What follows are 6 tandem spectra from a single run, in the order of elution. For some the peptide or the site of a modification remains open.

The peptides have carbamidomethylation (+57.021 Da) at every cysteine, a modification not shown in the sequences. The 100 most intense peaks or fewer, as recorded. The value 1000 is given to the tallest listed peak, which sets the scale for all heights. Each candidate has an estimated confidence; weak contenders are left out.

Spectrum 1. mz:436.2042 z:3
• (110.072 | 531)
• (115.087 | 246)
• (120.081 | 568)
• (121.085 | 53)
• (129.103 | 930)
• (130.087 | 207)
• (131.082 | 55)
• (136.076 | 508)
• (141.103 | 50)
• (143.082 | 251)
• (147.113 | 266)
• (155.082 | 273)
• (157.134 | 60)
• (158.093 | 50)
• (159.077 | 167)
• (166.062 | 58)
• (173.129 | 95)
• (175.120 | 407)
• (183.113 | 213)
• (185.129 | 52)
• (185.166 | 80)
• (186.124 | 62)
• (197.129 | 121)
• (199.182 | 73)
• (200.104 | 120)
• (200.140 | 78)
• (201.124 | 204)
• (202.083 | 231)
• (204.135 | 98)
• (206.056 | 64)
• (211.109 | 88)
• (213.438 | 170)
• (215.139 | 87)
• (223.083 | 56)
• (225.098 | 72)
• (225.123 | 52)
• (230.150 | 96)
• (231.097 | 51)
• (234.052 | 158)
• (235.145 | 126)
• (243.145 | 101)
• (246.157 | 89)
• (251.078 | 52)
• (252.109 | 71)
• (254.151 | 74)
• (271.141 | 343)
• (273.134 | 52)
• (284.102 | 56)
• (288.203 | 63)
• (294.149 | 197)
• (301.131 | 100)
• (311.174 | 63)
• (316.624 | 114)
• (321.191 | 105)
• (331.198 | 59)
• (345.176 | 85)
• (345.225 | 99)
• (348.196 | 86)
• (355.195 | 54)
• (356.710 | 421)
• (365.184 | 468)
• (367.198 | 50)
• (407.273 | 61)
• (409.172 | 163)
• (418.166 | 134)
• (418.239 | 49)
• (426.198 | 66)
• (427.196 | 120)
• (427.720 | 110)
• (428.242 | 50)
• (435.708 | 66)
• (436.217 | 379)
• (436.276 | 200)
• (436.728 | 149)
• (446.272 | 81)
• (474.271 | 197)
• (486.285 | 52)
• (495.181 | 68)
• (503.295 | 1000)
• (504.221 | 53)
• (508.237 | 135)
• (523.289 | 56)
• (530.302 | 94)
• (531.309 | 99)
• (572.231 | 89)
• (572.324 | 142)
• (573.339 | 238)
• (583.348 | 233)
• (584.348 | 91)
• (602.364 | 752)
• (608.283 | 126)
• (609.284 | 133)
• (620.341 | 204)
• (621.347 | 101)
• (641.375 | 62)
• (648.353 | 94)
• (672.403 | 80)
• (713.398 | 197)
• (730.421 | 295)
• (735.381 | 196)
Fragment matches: 147.113 = y1 +K, 294.149 = y2 +M[Oxidation], 409.172 = y3 +D, 572.231 = y4 +Y, 735.381 = b6, 129.103 = y1-H2O, 130.087 = y1-NH3, 230.150 = y2-CH4SO, 345.176 = y3-CH4SO, 508.237 = y4-CH4SO, 120.081 = imm. F, 136.076 = imm. Y, 121.085 = imm. F M+1
Possible sequences:
- FKTEQTYDM[Oxidation]K, probability 0.90
Calculated monoisotopic mass: 1305.5911 Da | Precursor mass error: -0.3 ppm | Bond coverage: 4 of 9 | Precursor neutral mass: 1305.591 Da

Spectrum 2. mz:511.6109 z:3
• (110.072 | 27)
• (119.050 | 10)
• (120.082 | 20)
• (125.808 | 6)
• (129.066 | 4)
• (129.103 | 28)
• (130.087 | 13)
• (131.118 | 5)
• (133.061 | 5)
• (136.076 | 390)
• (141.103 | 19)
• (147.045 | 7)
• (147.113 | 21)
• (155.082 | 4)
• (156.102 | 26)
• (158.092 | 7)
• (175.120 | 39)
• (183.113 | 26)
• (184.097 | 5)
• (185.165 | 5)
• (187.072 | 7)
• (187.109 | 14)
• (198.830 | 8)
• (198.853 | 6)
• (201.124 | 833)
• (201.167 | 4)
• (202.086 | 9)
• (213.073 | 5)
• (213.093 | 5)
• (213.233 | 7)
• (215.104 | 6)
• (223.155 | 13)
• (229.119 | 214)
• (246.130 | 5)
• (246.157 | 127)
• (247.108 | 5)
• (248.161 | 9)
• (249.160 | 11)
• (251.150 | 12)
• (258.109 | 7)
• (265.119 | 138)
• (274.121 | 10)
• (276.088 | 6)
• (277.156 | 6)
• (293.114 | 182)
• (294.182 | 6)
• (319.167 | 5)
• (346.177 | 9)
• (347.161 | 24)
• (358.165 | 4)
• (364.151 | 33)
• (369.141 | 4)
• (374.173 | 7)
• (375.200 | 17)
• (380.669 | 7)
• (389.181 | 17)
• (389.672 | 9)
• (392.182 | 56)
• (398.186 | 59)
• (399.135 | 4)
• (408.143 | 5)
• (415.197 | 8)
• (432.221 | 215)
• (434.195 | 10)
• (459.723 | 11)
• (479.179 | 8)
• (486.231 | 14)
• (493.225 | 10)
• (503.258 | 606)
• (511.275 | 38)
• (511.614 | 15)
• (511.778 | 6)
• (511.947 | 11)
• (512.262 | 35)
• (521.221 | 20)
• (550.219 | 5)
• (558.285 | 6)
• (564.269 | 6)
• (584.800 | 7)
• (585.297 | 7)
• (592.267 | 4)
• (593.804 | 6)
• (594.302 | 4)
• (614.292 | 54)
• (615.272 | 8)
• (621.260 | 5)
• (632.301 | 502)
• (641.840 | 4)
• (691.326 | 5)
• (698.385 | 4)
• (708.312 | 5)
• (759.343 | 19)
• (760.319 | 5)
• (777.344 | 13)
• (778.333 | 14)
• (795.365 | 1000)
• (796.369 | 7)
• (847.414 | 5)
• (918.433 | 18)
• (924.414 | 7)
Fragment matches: 147.113 = y1 +K, 248.161 = y2 +T, 641.840 = y12²⁺, 698.385 = y13²⁺ +L, 251.150 = b2 +HL, 558.285 = b10²⁺, 593.804 = b11²⁺ +A, 129.103 = y1-H2O, 130.087 = y1-NH3, 201.124 = y4-NH3²⁺, 584.800 = b11-H2O²⁺, 223.155 = a2, 511.614 = p³⁺, 110.072 = imm. H, 511.947 = p³⁺ M+1, 585.297 = b11-H2O²⁺ M+1, 594.302 = b11²⁺ M+1
Possible sequences:
- HLLQGIDHNSAVTK, probability 0.60
- something unlisted, probability 0.40
Precursor neutral mass: 1531.811 Da

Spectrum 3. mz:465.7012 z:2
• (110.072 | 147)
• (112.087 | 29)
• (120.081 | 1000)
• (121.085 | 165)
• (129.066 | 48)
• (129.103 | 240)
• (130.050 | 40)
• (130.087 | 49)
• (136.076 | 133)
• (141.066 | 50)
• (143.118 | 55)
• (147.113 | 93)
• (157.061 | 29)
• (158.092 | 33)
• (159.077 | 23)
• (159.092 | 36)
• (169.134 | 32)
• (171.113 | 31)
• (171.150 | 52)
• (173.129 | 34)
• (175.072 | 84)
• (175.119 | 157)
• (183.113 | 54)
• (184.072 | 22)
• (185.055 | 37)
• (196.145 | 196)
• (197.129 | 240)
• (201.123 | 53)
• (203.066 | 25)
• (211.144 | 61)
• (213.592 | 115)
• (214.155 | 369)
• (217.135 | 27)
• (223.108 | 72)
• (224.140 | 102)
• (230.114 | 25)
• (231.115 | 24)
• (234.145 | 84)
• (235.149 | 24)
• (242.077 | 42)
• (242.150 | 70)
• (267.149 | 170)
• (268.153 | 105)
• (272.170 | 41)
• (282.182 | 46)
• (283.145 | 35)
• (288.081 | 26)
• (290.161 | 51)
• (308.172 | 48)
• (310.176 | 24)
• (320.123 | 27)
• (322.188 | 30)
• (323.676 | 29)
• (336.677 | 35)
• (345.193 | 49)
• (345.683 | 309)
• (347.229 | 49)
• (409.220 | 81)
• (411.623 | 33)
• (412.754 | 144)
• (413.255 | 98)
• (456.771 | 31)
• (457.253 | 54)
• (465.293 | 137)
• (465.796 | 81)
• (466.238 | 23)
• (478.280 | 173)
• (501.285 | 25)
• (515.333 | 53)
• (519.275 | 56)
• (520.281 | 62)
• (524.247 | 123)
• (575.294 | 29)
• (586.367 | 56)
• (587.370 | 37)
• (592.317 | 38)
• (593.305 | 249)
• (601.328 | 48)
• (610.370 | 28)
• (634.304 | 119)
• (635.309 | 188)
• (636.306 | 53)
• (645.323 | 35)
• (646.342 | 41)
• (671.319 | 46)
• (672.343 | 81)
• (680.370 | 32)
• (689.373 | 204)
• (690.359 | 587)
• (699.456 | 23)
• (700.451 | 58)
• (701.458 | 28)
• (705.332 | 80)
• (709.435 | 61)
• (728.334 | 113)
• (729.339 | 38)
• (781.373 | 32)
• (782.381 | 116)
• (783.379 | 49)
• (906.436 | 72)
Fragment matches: 175.119 = y1 +R, 409.220 = y3 +FS, 524.247 = y4 +D, 671.319 = y5 +F, 728.334 = y6 +G, 203.066 = b2 +DS, 158.092 = y1-NH3, 185.055 = b2-H2O, 242.077 = b3-H2O, 175.072 = a2, 320.123 = int. GFD, 112.087 = imm. R-NH3, 120.081 = imm. F, 121.085 = imm. F M+1, 729.339 = y6 M+1
Possible sequences:
- DSGFDFSR, probability 0.98
Calculated monoisotopic mass: 929.3879 Da | Precursor mass error: -0.1 ppm | Bond coverage: 5 of 7 | Precursor neutral mass: 929.388 Da
Likely interfering peptide: FFDGDLSK, 2+, precursor 464.72. Ions: 147.113 = y1, 234.145 = y2, 347.229 = y3, 519.275 = y5, 634.304 = y6, 781.373 = y7

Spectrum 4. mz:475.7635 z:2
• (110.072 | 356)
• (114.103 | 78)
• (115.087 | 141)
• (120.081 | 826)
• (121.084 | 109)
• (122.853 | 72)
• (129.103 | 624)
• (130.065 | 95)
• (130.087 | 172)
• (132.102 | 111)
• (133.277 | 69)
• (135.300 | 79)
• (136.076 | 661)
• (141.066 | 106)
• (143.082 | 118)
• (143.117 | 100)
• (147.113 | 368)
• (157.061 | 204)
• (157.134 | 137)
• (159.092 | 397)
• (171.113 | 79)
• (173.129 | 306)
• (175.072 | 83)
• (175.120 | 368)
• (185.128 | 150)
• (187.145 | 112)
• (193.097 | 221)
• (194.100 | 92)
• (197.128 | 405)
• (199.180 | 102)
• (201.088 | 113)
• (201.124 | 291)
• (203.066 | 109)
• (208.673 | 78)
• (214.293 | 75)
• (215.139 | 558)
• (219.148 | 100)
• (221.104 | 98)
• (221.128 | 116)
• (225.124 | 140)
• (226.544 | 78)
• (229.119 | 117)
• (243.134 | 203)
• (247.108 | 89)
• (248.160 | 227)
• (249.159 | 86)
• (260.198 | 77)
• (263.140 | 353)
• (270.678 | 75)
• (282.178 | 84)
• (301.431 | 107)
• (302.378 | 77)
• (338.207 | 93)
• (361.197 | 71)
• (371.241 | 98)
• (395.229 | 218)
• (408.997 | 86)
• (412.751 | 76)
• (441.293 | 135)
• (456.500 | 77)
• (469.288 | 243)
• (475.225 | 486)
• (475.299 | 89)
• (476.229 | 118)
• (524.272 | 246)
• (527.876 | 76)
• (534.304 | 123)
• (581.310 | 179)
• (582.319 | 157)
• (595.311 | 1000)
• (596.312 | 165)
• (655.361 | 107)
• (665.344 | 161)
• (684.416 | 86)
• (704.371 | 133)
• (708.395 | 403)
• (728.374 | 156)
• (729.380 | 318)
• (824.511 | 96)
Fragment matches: 147.113 = y1 +K, 248.160 = y2 +T, 395.229 = y3 +F, 524.272 = y4 +E, 595.311 = y5 +A, 708.395 = y6 +I, 243.134 = b2 +EL, 129.103 = y1-H2O, 130.087 = y1-NH3, 225.124 = b2-H2O, 338.207 = b3-H2O, 215.139 = a2, 120.081 = imm. F, 121.084 = imm. F M+1, 596.312 = y5 M+1
Possible sequences:
- ELIAEFTK, probability 0.99
Calculated monoisotopic mass: 949.5120 Da | Precursor mass error: +0.4 ppm | Bond coverage: 6 of 7 | Precursor neutral mass: 949.512 Da

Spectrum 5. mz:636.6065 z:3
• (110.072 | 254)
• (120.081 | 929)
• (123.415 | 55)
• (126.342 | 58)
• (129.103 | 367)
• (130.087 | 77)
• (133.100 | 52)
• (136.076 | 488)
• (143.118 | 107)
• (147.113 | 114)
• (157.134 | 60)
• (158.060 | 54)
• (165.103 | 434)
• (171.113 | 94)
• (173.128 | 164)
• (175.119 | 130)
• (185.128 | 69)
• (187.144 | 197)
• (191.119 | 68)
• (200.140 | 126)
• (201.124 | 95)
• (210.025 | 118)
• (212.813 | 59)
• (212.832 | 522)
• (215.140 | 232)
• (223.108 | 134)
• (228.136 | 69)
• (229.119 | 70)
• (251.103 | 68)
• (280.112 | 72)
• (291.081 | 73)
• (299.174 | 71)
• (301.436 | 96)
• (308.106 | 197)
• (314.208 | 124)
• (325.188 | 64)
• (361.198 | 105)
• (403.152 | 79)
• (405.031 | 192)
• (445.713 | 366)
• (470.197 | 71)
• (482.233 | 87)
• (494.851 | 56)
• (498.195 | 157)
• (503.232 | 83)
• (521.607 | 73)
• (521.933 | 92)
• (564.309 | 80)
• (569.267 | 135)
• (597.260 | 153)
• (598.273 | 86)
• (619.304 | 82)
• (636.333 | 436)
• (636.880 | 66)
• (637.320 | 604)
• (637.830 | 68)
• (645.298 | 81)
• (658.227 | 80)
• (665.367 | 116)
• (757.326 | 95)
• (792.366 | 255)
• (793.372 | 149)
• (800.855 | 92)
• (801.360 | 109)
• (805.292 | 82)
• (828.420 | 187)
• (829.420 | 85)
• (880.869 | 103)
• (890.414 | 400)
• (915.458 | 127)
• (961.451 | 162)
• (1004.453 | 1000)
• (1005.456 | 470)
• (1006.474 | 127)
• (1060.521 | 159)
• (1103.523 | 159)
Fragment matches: 175.119 = y1 +R, 482.233 = y4 +SYG, 645.298 = y5 +Y, 792.366 = y6 +F, 1004.453 = y8 +PD, 1103.523 = y9 +V, 800.855 = y14²⁺, 880.869 = y15²⁺ +C, 308.106 = b2 +FC, 805.292 = b7, 403.152 = b7²⁺, 280.112 = a2, 110.072 = imm. H, 120.081 = imm. F, 136.076 = imm. Y, 793.372 = y6 M+1, 801.360 = y14²⁺ M+1, 1005.456 = y8 M+1
Possible sequences:
- FCSADSHVPDFYSYGR, probability 0.99
Calculated monoisotopic mass: 1906.7944 Da | Precursor mass error: +1.7 ppm | Bond coverage: 8 of 15 | Precursor neutral mass: 1906.798 Da

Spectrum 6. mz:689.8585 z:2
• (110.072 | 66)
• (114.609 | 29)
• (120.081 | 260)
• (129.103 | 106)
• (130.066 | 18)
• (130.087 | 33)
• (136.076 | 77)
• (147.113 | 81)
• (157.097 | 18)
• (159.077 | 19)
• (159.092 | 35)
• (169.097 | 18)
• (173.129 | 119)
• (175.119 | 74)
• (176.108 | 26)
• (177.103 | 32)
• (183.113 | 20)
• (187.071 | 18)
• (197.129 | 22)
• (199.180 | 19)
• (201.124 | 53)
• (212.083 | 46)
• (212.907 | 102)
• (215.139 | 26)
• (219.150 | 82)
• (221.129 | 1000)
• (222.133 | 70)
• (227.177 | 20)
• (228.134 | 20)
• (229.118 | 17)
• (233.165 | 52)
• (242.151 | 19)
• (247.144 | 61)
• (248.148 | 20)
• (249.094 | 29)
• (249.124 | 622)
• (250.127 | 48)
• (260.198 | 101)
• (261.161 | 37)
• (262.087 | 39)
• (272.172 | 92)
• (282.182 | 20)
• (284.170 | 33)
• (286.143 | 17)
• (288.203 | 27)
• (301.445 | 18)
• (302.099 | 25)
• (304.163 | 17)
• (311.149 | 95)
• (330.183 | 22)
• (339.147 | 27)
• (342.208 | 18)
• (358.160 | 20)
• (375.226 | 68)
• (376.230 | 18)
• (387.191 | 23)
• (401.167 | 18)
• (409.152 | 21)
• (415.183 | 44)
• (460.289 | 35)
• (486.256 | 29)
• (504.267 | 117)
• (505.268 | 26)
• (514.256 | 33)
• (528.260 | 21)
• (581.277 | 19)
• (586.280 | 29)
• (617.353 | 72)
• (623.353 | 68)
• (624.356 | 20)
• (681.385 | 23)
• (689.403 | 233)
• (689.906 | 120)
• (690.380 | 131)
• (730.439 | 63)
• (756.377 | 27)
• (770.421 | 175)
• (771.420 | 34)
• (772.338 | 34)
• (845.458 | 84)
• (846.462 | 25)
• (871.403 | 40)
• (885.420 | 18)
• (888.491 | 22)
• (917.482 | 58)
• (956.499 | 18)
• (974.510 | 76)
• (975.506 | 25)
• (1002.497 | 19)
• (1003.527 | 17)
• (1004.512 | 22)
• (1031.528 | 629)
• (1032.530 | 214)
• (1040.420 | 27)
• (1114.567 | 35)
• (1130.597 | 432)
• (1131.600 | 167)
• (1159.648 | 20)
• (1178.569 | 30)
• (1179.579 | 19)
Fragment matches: 147.113 = y1 +K, 260.198 = y2 +L, 375.226 = y3 +D, 504.267 = y4 +E, 617.353 = y5 +I, 730.439 = y6 +L, 845.458 = y7 +D, 974.510 = y8 +E, 1031.528 = y9 +G, 1130.597 = y10 +V, 249.124 = b2 +TF, 1004.512 = b9, 129.103 = y1-H2O, 130.087 = y1-NH3, 486.256 = y4-H2O, 956.499 = y8-H2O, 330.183 = b3-H2O, 221.129 = a2, 157.097 = int. VG, 159.077 = int. GE-CO, 187.071 = int. GE, 199.180 = int. LI-CO, 219.150 = int. FV-CO, 227.177 = int. LI, 229.118 = int. DL, 247.144 = int. FV, 286.143 = int. VGE, 302.099 = int. GED, 358.160 = int. EDL, 401.167 = int. VGED, 415.183 = int. GEDL, 120.081 = imm. F, 222.133 = a2 M+1, 248.148 = int. FV M+1, 250.127 = b2 M+1, 376.230 = y3 M+1, 505.268 = y4 M+1, 846.462 = y7 M+1, 975.506 = y8 M+1, 1032.530 = y9 M+1, 1131.600 = y10 M+1
Possible sequences:
- TFVGEDLIEDLK, probability 0.99
Calculated monoisotopic mass: 1377.7028 Da | Precursor mass error: -0.2 ppm | Bond coverage: 10 of 11 | Precursor neutral mass: 1377.702 Da
Likely interfering peptide: SIM[Oxidation]NFFYTALR, 2+, precursor 689.84. Ions: 175.119 = y1, 201.124 = b2, 288.203 = y2, 460.289 = y4, 623.353 = y5, 770.421 = y6, 1178.569 = y9

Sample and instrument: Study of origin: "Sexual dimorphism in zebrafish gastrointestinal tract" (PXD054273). Sample: Danio rerio. Recorded for this sample: material: gastrointestinal tract. Protease for the digest: trypsin. Note that the data were acquired on Q Exactive HF with HCD fragmentation.